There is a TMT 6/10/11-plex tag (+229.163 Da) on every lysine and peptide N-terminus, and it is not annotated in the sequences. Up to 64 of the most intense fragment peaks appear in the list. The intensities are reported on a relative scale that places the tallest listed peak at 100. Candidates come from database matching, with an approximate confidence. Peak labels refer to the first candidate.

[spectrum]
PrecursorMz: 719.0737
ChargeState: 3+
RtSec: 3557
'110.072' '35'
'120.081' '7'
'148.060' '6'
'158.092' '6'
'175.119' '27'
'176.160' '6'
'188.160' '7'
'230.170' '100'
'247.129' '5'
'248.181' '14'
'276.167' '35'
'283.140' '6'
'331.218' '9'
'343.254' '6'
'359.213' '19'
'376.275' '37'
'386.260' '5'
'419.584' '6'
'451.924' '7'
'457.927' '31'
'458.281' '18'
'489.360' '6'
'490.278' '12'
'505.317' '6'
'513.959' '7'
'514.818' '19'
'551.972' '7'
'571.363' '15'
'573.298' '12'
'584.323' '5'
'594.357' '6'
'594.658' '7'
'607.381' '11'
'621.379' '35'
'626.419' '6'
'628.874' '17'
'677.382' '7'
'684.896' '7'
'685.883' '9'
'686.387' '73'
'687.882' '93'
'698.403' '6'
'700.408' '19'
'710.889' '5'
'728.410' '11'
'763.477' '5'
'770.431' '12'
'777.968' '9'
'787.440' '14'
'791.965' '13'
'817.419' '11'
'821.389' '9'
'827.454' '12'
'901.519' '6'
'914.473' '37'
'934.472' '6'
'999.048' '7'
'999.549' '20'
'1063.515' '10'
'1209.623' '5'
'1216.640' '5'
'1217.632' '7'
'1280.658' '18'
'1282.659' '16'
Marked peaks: y1 +R at 175.119, y2 +T at 276.167, y5 +PAE at 573.298, y7 +PF at 817.419, y8 +P at 914.473, y10(2+) +PK at 684.896, y11(2+) +S at 728.410, b1 +E at 359.213, b2 +V at 458.281, b3 +L at 571.363, b4 +E at 700.408, b5 +S at 787.440, b7(2+) +PK at 621.379, b10(2+) +PPF at 791.965, y1-NH3 at 158.092, a1 at 331.218, immonium F at 120.081, whole tag at 230.170
Candidate peptides:
- EVLESPKPPFPAETR, 99%
Mods: only the fixed ones | Chemical formula: C93[13C]8H161N21[15N]2O28 | Mass error: -4.5 ppm | Share of listed intensity explained: 39% | Backbone bonds with an ion: 10 of 14 | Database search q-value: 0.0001 | Species: Equus caballus | Observed mass: 2154.199 Da | Order taken from the database: P6-K7, P9-F10, P11-E13

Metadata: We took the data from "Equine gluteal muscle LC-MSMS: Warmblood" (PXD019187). Sample species: Equus caballus. Experimental condition: strain: Warmblood; material: gluteus medius muscle; mixed groups: myofibrillar myopathy and control horses in one TMT10 set; extract: RIPA buffer protein extract, tryptic peptides. The protease here was trypsin. Instrument used: Q Exactive HF.